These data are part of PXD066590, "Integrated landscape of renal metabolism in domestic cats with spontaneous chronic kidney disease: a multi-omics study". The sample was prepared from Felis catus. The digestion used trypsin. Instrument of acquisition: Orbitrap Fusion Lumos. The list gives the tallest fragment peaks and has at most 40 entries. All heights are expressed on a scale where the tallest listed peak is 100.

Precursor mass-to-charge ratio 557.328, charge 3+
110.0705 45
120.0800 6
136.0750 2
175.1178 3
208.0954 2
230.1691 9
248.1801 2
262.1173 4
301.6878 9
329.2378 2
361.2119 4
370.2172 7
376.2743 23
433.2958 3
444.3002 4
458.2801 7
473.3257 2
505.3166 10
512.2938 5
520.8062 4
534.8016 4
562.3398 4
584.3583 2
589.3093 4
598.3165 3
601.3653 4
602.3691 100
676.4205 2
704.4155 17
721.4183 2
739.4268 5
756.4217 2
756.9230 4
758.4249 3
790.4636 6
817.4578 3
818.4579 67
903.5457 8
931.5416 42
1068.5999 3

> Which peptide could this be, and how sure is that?
1) [TMT6plex]-VEVFNLHPEK[TMT6plex], probability 0.99

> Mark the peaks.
{"110.0705": "Imm-H", "120.0800": "Imm-F", "230.1691": "tag ion", "262.1173": "internal-FN", "301.6878": "y3++", "329.2378": "b1+", "361.2119": "y4-H2O++", "370.2172": "y4++", "376.2743": "y1+", "458.2801": "b2+", "505.3166": "y2+", "534.8016": "b7++", "584.3583": "y3-H2O+", "602.3691": "y3+", "676.4205": "a4+", "704.4155": "b4+", "721.4183": "y4-H2O+", "739.4268": "y4+", "790.4636": "a5+", "818.4579": "b5+", "903.5457": "a6+", "931.5416": "b6+", "1068.5999": "b7+"}